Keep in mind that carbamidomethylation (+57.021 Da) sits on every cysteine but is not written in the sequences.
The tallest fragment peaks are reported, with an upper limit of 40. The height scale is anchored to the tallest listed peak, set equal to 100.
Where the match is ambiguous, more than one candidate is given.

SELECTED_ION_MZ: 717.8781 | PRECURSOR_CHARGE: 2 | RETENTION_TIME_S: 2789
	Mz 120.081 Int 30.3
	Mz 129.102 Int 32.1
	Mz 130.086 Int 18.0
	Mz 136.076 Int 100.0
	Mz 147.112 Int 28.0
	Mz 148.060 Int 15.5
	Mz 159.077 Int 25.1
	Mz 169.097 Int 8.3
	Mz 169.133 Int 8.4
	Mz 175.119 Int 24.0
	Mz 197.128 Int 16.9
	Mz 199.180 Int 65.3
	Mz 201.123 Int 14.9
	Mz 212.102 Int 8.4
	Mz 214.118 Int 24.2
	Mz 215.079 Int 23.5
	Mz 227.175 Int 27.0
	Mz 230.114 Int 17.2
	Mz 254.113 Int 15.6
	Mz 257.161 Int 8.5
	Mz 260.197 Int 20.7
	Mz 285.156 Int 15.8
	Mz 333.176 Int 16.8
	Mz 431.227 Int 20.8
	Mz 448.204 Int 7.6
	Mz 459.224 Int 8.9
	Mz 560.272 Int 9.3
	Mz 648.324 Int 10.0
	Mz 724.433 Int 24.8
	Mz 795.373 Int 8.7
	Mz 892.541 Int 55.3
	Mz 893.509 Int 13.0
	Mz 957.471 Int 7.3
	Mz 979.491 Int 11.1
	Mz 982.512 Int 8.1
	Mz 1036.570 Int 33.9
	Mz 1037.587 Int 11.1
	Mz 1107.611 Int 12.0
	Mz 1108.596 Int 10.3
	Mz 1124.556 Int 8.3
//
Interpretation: LLTGASPFTVDGEK - 0.99
Precursor error: +1.0 ppm | Share of listed intensity explained: 35% | Backbone bonds with an ion: 7 of 13 | Species: Mus musculus | Precursor neutral mass: 1433.742 Da | Termini: one end was not made by the enzyme | Order not shown by the fragments: T3-A5, S6-P7, T9-V10, G12-E13
Fragment annotation: 147.112 [y1] | 333.176 [y3] | 448.204 [y4] | 648.324 [y6] | 795.373 [y7] | 979.491 [y9] | 227.175 [b2] | 129.102 [y1-H2O] | 130.086 [y1-NH3] | 199.180 [a2] | 212.102 [int. TGA-H2O] | 230.114 [int. TGA] | 560.272 [int. PFTVD] | 120.081 [immonium F]

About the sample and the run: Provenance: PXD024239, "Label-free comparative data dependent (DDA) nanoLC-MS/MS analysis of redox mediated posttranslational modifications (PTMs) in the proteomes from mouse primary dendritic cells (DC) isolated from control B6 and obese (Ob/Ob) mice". The analysed material came from Mus musculus. The sample was digested using trypsin. Measurements were performed with Q Exactive HF as the instrument.